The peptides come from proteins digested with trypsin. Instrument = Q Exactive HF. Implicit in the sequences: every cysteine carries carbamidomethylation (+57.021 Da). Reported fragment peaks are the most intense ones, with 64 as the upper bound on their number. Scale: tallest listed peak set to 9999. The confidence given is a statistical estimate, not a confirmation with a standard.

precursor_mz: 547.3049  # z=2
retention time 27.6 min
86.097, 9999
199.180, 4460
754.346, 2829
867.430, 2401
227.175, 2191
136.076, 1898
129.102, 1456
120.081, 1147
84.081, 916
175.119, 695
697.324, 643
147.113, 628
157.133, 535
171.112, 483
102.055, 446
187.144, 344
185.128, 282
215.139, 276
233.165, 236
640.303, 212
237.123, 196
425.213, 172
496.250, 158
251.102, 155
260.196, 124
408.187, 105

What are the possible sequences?
LIIGGGSAYSR [99%]

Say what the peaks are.
175.119: y1; 425.213: y3; 496.250: y4; 640.303: y6; 697.324: y7; 754.346: y8; 867.430: y9; 227.175: b2; 408.187: y3-NH3; 199.180: a2; 171.112: int(IG); 251.102: int(YS); 86.097: imm. L/I; 136.076: imm. Y

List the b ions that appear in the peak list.
b2.

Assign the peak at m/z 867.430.
m/z 867.430 is due to y9, that is, the last 9 residues (IGGGSAYSR), charge 1+.

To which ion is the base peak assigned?
m/z 86.097 is due to imm. L/I, that is, the immonium ion of leucine or isoleucine.

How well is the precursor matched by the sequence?
Compared with the calculated m/z (547.3037), the error amounts to +2.3 ppm.